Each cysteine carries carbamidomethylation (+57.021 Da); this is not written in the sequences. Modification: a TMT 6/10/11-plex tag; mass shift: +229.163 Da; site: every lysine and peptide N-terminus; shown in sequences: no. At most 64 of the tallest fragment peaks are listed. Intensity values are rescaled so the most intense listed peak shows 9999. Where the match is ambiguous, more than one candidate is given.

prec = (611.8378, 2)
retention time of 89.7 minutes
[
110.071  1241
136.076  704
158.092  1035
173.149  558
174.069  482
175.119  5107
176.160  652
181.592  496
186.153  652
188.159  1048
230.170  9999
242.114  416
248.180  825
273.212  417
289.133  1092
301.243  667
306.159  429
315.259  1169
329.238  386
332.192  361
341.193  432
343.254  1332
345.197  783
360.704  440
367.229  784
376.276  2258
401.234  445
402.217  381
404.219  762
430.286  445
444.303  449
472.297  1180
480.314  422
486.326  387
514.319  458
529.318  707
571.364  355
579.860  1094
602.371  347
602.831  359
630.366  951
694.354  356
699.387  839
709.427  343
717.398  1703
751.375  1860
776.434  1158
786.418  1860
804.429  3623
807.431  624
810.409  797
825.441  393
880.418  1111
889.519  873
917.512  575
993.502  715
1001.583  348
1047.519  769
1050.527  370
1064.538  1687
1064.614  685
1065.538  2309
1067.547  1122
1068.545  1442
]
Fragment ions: 158.09 [y1-NH3], 175.12 [y1], 230.17 [cleaved tag], 289.13 [y2-NH3], 306.16 [y2], 315.26 [a1], 343.25 [b1], 401.23 [y3-H2O], 402.22 [y3-NH3], 444.30 [a2], 472.30 [b2], 529.32 [b3], 602.37 [a4], 602.83 [p-H2O(2+)], 630.37 [b4], 694.35 [y6], 699.39 [b5-H2O], 717.40 [b5], 751.38 [y7], 776.43 [a6], 786.42 [b6-H2O], 804.43 [b6], 880.42 [y8], 889.52 [a7], 917.51 [b7]
Peptide call: LEGTSSLMR, firm
Chemical formula: C48[13C]4H92N13[15N]O17S
Intensity explained: 57%
Cleavages seen: 8 of 8
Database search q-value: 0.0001
Neutral mass: 1221.661 Da
Order not fixed by the main ion series: none

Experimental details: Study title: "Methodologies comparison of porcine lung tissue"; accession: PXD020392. The sample was taken from Sus scrofa domesticus. The sample: material: lung tissue; tmt mix: control and hydrogen sulfide inhalation lung samples; fraction: fraction 4. The proteins were cleaved with trypsin. Fragment spectra were generated by HCD and measured on Orbitrap Fusion Lumos.